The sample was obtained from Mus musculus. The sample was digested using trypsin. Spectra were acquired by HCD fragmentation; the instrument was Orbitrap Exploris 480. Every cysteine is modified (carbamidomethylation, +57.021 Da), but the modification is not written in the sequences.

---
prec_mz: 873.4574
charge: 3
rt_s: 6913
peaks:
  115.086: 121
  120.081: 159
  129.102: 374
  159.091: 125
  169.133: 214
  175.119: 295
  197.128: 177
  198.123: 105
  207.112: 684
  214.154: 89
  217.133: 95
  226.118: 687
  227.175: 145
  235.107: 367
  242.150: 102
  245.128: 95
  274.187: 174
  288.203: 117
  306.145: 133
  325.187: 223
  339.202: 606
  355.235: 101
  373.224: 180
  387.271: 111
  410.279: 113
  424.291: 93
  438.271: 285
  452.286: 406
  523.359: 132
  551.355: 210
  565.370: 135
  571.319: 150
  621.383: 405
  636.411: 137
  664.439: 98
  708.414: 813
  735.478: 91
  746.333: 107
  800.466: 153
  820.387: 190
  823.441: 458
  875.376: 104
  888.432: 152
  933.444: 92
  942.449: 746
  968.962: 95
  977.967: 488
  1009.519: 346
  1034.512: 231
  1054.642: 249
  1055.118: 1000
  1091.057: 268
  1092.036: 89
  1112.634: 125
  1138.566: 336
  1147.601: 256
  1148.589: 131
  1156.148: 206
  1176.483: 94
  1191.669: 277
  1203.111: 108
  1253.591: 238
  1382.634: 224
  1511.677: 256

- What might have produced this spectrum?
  {"VPQLLIAPFKEEDEWDSPHIVR": "99%"}

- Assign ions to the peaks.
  [(708.414, "y6"), (942.449, "y15++"), (226.118, "int. PQ"), (339.202, "int. PQL"), (977.967, "y16++"), (823.441, "y7"), (452.286, "int. PQLL"), (621.383, "y5"), (1009.519, "y8"), (1138.566, "y9"), (175.119, "y1"), (438.271, "b4"), (1091.057, "y18++"), (1147.601, "y19++"), (1511.677, "y12"), (1253.591, "y10"), (1034.512, "y17++"), (1382.634, "y11"), (325.187, "b3"), (169.133, "a2"), (551.355, "b5"), (820.387, "y13++"), (373.224, "int. PFK"), (197.128, "b2"), (274.187, "y2"), (120.081, "immonium F"), (227.175, "int. LL"), (636.411, "int. PQLLIA"), (565.370, "int. PQLLI"), (523.359, "a5"), (159.091, "immonium W"), (387.271, "y3"), (1203.111, "y20-NH3++"), (746.333, "int. PFKEED"), (198.123, "int. PQ-CO"), (242.150, "int. QL"), (355.235, "int. QLL"), (664.439, "b6"), (217.133, "int. PF-CO"), (245.128, "int. PF"), (968.962, "y16-H2O++"), (933.444, "y15-H2O++"), (735.478, "b7"), (214.154, "int. QL-CO")]

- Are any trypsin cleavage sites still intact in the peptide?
  1, on the C-terminal side of K10.

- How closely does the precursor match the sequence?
  Using the theoretical m/z of 873.4586, one obtains an error of -1.4 ppm.

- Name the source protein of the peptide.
  Prolyl 4-hydroxylase subunit alpha-2 (P4ha2, Q60716), residues 321 to 342.